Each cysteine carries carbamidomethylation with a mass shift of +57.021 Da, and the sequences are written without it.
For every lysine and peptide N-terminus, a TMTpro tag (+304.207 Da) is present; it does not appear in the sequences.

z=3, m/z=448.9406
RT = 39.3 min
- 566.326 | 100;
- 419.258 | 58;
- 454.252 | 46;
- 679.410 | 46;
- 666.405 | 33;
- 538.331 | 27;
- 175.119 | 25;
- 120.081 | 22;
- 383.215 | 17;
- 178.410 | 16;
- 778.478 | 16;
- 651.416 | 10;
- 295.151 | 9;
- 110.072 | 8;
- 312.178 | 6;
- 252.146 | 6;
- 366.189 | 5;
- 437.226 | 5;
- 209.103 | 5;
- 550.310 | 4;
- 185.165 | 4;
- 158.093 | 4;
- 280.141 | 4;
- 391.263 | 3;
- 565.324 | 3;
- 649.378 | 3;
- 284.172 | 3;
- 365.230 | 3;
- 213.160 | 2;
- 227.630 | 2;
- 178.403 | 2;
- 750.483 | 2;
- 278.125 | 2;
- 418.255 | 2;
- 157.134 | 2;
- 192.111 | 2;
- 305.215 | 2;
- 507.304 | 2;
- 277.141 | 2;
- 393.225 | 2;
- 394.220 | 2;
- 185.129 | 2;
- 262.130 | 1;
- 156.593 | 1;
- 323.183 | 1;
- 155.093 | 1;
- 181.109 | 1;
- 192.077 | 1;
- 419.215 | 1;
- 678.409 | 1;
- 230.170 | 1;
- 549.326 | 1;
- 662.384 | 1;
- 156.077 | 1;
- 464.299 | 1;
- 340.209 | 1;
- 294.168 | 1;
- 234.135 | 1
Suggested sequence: NFLVLAAHR (99%)
PTMs: only the fixed ones; Calculated monoisotopic mass: 1343.7998 Da; Precursor error: +0.1 ppm; Intensity explained: 90%; Backbone bonds with an ion: 8 of 8; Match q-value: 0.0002; Protein's organism: Homo sapiens; Neutral mass: 1343.800 Da; Order not fixed by the main ion series: none
Ion assignments: y1 = 175.119, y2 = 312.178, y2(2+) = 156.593, y3 = 383.215, y3(2+) = 192.111, y4 = 454.252, y4(2+) = 227.630, y5(2+) = 284.172, y6 = 666.405, b1 = 419.258, b2 = 566.326, b3 = 679.410, b4 = 778.478, y1-NH3 = 158.093, y2-H2O = 294.168, y2-NH3 = 295.151, y3-NH3 = 366.189, y4-NH3 = 437.226, y5-NH3 = 550.310, y6-NH3 = 649.378, b3-NH3 = 662.384, a1 = 391.263, a2 = 538.331, a3 = 651.416, a4 = 750.483, internal LA-CO = 157.134, internal AH-CO = 181.109, internal LA = 185.129, internal LV-CO = 185.165, internal AH = 209.103, internal LV = 213.160, internal AAH = 280.141, internal LAAH = 393.225, imm. H = 110.072, imm. F = 120.081, tag ion = 305.215

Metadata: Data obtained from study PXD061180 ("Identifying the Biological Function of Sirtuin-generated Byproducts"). Organism(s): Homo sapiens. Recorded for this sample: strain: HCT116; material: cell lysate; extract: soluble fraction after 48-58 °C heat gradient; multiplexed treatments: water control, O-acetyl-ADP-ribose, ADP-ribose, nicotinamide, NAD, AMP (1 mM each). Peptides were generated by digestion with trypsin. MS2 spectra: HCD, acquired on Orbitrap Fusion Lumos.